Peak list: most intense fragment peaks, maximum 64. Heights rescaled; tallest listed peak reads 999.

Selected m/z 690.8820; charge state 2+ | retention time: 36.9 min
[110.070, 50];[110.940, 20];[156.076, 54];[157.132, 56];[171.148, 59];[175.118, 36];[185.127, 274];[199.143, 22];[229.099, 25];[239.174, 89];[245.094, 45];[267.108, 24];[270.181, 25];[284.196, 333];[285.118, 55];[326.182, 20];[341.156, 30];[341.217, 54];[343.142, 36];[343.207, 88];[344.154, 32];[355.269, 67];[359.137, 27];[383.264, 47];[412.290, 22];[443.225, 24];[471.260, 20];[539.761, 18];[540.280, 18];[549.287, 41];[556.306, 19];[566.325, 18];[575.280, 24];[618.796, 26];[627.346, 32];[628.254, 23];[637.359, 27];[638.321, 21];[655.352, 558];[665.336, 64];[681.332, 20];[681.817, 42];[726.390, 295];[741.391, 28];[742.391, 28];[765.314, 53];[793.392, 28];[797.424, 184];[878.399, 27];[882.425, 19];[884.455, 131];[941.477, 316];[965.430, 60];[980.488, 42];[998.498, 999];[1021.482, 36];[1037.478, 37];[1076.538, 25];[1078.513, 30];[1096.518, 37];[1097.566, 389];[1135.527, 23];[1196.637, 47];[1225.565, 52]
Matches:
- LAVVGGSAAPSQPAR, 99%
Chemical formula: C59H101N19O19
Error: -1.9 ppm
Observed mass: 1379.749 Da
Interpreted peaks: 175.118 [y1+] | 343.207 [y3+] | 655.352 [y6+] | 726.390 [y7+] | 797.424 [y8+] | 884.455 [y9+] | 941.477 [y10+] | 998.498 [y11+] | 1097.566 [y12+] | 549.287 [y12++] | 1196.637 [y13+] | 185.127 [b2+] | 284.196 [b3+] | 383.264 [b4+] | 326.182 [y3-NH3+] | 638.321 [y6-NH3+] | 980.488 [y11-H2O+] | 566.325 [b7-H2O+] | 637.359 [b8-H2O+] | 157.132 [a2+] | 355.269 [a4+] | 171.148 [internal VV-CO] | 199.143 [internal VV] | 270.181 [internal AVV]

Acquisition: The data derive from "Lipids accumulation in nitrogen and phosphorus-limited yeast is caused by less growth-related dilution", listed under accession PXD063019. Species listed for the study: Yarrowia lipolytica and Rhodotorula toruloides. Recorded for this sample: strain: IFO0880; material: cells; method: label-free data-dependent acquisition, Orbitrap Fusion Lumos. Digested with trypsin. The spectra were recorded with HCD fragmentation.